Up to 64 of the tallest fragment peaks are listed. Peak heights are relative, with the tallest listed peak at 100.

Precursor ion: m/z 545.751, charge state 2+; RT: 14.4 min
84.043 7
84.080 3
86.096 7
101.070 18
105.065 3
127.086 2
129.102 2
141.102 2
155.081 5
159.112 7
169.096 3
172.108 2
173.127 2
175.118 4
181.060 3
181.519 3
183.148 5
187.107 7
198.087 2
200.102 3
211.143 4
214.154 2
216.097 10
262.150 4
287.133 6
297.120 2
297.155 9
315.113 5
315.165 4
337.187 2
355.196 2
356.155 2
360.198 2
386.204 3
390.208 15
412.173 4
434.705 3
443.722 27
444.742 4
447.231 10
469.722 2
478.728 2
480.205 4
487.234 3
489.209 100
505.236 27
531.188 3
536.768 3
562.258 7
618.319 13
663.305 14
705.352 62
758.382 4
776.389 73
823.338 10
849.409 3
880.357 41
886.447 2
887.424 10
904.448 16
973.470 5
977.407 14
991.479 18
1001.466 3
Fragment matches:
m/z 175.118: y1
m/z 360.198: y4
m/z 447.231: y5
m/z 562.258: y6
m/z 663.305: y7
m/z 823.338: y8
m/z 412.173: y8++
m/z 880.357: y9
m/z 977.407: y10
m/z 489.209: y10++
m/z 211.143: b2
m/z 480.205: y10-H2O++
m/z 183.148: a2
m/z 198.087: int SGA-H2O
m/z 216.097: int SGA
m/z 315.113: int PGC(cam)
m/z 531.188: int PGC(cam)TD
m/z 86.096: immonium L/I
Likeliest peptide: LPGC(cam)TDSGAGR - very strong, 99%
PTMs: carbamidomethylation on C4
Bonds covered: 8 of 10
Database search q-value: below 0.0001
Protein match: Transport protein Sec24, putative (TGME49_277000, A0A125YZT1)
Protein positions: 340-350
Protein's organism: Toxoplasma gondii
Order not shown by the fragments: G8-G10

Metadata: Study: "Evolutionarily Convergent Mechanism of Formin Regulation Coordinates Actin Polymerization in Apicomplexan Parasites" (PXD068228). The analysed material came from Toxoplasma gondii ME49. Sample conditions: strain: ME49; extract: in-gel tryptic digest. The enzyme used for digestion was trypsin. MS instrument: Orbitrap Eclipse.